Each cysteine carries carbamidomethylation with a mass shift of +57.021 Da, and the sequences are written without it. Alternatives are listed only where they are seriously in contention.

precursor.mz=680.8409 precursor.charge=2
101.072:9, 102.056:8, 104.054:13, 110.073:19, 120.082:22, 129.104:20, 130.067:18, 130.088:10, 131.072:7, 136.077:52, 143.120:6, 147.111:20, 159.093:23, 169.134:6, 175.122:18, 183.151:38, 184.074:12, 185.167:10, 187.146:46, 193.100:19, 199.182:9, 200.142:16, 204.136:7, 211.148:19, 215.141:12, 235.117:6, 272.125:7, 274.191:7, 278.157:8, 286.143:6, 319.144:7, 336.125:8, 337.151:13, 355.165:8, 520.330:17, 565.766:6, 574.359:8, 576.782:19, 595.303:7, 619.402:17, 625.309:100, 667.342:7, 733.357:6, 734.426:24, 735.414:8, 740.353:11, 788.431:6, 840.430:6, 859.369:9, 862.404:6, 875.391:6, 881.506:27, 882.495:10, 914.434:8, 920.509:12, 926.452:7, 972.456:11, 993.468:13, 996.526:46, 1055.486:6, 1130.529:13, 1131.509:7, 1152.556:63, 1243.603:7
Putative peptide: GSGYDFDVFVVR (confidence 99%)
Molecular formula: C63H89N15O19 | Calculated mass: 1359.6459 Da | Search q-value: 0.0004 | From protein: NADH dehydrogenase [ubiquinone] flavoprotein 1, mitochondrial (NDUFV1, P49821) | Residues: 188-199 | Measured neutral mass: 1359.667 Da | Residues whose order the peaks leave open: G1-Y4, F9-V10
Peak identities: 136.08 -> immonium Y | 996.53 -> y8 | 881.51 -> y7 | 734.43 -> y6 | 120.08 -> immonium F | 175.12 -> y1 | 520.33 -> y4 | 619.40 -> y5 | 184.07 -> b3-H2O | 336.13 -> internal GYD | 274.19 -> y2

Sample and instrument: The origin of the sample is Homo sapiens. Experimental condition: strain: HK-2; material: cells. For digestion, trypsin was used. Instrument used: Q Exactive. Fragmentation used: HCD.